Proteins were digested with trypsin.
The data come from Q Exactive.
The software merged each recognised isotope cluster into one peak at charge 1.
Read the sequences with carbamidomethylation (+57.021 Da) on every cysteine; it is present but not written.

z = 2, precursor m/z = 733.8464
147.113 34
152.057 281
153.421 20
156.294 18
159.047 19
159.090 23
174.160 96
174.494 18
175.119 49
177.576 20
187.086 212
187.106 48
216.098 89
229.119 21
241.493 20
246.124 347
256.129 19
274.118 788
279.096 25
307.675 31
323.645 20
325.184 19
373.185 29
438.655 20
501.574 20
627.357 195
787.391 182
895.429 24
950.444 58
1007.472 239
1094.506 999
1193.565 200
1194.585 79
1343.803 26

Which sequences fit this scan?
SWVSGYCPNLQR - 99%

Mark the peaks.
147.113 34 ?
152.057 281 ?
153.421 20 ?
156.294 18 ?
159.047 19 ?
159.090 23 W immonium
174.160 96 ?
174.494 18 ?
175.119 49 y(1)
177.576 20 ?
187.086 212 ?
187.106 48 int(VS)
216.098 89 ?
229.119 21 ?
241.493 20 ?
246.124 347 a(2)
256.129 19 ?
274.118 788 b(2)
279.096 25 ?
307.675 31 ?
323.645 20 ?
325.184 19 int(PNL)
373.185 29 b(3)
438.655 20 ?
501.574 20 ?
627.357 195 y(5)
787.391 182 y(6)
895.429 24 ?
950.444 58 y(7)
1007.472 239 y(8)
1094.506 999 y(9)
1193.565 200 y(10)
1194.585 79 ?
1343.803 26 ?